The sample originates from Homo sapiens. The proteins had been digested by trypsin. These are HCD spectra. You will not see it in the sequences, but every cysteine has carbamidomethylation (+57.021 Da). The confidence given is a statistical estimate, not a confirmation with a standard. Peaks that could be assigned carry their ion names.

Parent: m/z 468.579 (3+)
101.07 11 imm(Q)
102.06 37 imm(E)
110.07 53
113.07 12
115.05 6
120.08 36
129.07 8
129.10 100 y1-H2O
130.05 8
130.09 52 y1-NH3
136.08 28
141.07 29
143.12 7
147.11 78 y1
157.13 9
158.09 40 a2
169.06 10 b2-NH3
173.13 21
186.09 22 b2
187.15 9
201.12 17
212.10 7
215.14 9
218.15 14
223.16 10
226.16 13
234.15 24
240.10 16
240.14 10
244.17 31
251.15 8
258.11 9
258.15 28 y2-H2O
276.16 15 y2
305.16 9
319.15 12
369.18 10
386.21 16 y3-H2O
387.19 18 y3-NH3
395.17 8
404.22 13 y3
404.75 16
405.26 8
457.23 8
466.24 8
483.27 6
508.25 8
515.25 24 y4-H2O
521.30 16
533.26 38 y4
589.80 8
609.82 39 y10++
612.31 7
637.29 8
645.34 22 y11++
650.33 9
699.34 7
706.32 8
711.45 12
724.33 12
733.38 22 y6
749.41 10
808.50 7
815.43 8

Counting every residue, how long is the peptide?
12 amino acid residues.

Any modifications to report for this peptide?
No, none to report.

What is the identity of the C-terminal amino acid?
Lysine, i.e. K.

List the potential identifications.
NASRIESLEQEK
Reliability: very high, 99%

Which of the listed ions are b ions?
b2.

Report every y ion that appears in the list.
y1, y2, y3, y4, y6, y10 and y11.